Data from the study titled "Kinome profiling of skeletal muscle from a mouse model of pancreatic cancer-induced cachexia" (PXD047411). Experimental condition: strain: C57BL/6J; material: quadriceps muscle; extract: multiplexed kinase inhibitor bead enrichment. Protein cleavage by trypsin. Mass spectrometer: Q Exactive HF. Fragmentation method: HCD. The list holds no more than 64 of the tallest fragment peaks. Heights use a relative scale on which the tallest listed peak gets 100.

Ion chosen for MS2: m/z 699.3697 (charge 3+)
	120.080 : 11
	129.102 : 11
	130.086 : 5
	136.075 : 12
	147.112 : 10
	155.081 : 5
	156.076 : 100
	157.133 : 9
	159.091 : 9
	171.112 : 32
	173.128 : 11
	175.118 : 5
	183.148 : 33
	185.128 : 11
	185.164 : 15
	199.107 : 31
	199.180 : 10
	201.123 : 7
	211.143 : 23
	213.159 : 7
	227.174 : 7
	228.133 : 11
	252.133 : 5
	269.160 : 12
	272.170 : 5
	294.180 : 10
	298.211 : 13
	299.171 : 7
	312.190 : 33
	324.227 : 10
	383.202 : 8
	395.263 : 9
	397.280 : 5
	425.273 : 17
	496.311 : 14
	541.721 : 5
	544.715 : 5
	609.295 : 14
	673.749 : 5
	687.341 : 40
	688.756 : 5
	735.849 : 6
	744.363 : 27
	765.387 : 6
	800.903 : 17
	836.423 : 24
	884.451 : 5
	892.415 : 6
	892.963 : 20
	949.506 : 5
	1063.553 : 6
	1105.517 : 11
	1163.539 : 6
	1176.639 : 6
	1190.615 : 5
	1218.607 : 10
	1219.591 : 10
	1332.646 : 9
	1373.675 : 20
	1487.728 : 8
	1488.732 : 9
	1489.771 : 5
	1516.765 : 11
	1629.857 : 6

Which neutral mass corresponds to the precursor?
The m/z less the proton mass (1.00728), all multiplied by 3, is 2095.087 Da.

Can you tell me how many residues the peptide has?
The peptide is 19 residues long.

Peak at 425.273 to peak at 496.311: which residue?
gap=71.038; residue=alanine (A); residue mass=71.037

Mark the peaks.
y1 at 156.076, y2 at 269.160, y3 at 383.202, y5 at 609.295, y8 at 892.415, y10 at 1163.539, y12 at 1373.675, y12^2+ at 687.341, y13 at 1487.728, y13^2+ at 744.363, y14^2+ at 800.903, y15^2+ at 836.423, y16^2+ at 892.963, y17^2+ at 949.506, b2 at 199.107, b3 at 312.190, b4 at 425.273, b5 at 496.311, y13-17^2+ at 735.849, y16-17^2+ at 884.451, b3-18 at 294.180, a2 at 171.112, a4 at 397.280, int(PG) at 155.081, int(LA-28) at 157.133, int(PI-28) at 183.148, int(LA) at 185.128, int(IL-28) at 199.180, int(PI) at 211.143, int(IL) at 227.174, int(IN) at 228.133, int(ILA) at 298.211, int(AIN) at 299.171, int(PIL) at 324.227, int(PILA) at 395.263, y13 13C at 1488.732

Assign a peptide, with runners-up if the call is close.
1. TPILAINPIDRPGEPENLH 99%

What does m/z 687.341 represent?
The peak at m/z 687.341 is y12^2+: the last 12 residues (PIDRPGEPENLH), charge 2+.

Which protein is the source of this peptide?
Titin (Ttn, A2ASS6), residues 19879 to 19897.

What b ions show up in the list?
b2, b3, b4 and b5.